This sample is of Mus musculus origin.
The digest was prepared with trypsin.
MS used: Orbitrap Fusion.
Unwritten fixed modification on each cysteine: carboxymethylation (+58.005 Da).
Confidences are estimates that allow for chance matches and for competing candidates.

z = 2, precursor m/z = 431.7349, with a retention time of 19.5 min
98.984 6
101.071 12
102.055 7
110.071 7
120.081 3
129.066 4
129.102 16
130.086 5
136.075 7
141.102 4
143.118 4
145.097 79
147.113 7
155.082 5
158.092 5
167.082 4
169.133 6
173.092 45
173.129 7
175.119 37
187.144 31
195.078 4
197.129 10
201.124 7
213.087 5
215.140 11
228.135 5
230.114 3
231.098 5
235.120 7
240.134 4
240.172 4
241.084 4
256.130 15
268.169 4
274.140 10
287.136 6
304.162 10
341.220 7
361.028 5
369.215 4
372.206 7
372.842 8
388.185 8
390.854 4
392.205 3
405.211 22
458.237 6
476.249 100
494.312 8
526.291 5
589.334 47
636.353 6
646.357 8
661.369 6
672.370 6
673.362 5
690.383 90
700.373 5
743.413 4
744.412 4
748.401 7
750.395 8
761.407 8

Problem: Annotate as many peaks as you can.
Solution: 175.119 is y1 +R | 304.162 is y2 +E | 405.211 is y3 +T | 476.249 is y4 +A | 589.334 is y5 +L | 690.383 is y6 +T | 761.407 is y7 +A | 173.092 is b2 +TA | 274.140 is b3 +T | 158.092 is y1-NH3 | 287.136 is y2-NH3 | 388.185 is y3-NH3 | 458.237 is y4-H2O | 230.114 is y4-NH3^2 | 672.370 is y6-H2O | 673.362 is y6-NH3 | 743.413 is y7-H2O | 372.206 is y7-H2O^2 | 155.082 is b2-H2O | 256.130 is b3-H2O | 369.215 is b4-H2O | 145.097 is a2 | 187.144 is internal-TL-CO | 197.129 is internal-TL-H2O | 213.087 is internal-TE-H2O | 215.140 is internal-TL | 231.098 is internal-TE | 102.055 is imm(E)

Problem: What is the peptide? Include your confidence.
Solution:
1) TATLATER (0.99)

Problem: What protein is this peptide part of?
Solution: DNA-binding protein SATB1 (Satb1, Q60611), residues 476 to 483.

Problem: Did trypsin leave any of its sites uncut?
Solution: Zero missed sites.